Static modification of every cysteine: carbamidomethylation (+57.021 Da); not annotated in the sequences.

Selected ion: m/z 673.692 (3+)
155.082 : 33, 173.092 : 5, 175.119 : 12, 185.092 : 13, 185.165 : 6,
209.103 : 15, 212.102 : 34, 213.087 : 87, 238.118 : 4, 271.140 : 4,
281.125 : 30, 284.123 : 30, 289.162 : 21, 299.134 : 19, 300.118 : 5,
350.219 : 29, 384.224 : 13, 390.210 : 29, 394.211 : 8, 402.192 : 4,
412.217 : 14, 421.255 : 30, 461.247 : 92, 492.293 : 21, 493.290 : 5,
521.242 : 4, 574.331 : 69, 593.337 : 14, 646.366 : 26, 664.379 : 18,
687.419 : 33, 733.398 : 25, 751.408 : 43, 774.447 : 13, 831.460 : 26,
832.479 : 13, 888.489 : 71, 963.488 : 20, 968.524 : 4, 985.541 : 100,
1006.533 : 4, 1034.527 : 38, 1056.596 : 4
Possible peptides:
1. LVHAATASPDAPGGSLIATGGR (0.50)
2. IVHAATASPDAPGGSLIATGGR (0.50)
Fragment annotation for the first candidate:
  155.082 int PG
  173.092 int AT
  175.119 y1
  185.092 int SP
  185.165 a2
  209.103 int HA
  212.102 int PGG
  213.087 int PD
  284.123 int PDA
  289.162 y3
  299.134 int PGGS
  300.118 int SPD
  350.219 b3
  390.210 y4
  412.217 int PGGSL
  421.255 b4
  461.247 y5
  492.293 b5
  574.331 y6
  593.337 b6
  646.366 b7-H2O
  664.379 b7
  687.419 y7
  733.398 b8-H2O
  751.408 b8
  774.447 y8
  831.460 y9
  888.489 y10
  963.488 b10
  968.524 y11-NH3
  985.541 y11
  1006.533 a11
  1034.527 b11

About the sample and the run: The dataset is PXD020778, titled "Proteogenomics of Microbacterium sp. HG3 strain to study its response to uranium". The specimen is from Microbacterium sp. Sample details: strain: HG3. Digestion of the proteins employed trypsin. Run on Q Exactive HF.